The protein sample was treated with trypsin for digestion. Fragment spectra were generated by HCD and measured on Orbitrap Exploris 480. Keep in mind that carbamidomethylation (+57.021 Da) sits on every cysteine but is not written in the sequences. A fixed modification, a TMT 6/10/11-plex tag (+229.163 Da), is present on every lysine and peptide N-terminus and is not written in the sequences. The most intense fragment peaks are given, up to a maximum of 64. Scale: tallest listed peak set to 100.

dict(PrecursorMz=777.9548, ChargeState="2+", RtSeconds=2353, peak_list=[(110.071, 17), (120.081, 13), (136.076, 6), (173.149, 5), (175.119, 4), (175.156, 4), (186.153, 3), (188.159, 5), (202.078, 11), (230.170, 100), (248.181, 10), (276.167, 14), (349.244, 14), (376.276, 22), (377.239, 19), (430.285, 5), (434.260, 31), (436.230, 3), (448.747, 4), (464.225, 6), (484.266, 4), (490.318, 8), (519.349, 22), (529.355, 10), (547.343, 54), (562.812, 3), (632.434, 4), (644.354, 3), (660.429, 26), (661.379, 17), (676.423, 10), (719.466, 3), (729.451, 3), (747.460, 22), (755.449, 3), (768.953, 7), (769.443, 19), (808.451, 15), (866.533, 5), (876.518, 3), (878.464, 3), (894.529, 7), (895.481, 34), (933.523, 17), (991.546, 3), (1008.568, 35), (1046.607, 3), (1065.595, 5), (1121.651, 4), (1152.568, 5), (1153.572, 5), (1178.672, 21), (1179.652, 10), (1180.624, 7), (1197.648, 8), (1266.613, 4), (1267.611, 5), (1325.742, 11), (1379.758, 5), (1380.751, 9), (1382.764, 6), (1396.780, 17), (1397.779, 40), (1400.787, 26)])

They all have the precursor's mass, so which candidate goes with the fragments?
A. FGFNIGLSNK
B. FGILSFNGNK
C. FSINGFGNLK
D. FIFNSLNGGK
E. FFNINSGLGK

The answer is FGILSFNGNK, option B.

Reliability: 99%
Assignments: F immonium = 120.081, tag ion = 230.170, a1 = 349.244, y1 = 376.276, b1 = 377.239, b2 = 434.260, y2 = 490.318, a3 = 519.349, b3 = 547.343, a4 = 632.434, y4-NH3 = 644.354, b4 = 660.429, y4 = 661.379, a5 = 719.466, b5-H2O = 729.451, b5 = 747.460, parent-H2O²⁺ = 768.953, parent-NH3²⁺ = 769.443, y5 = 808.451, a6 = 866.533, b6-H2O = 876.518, y6-NH3 = 878.464, b6 = 894.529, y6 = 895.481, b7-NH3 = 991.546, b7 = 1008.568, b8 = 1065.595, y8 = 1121.651, y9 = 1178.672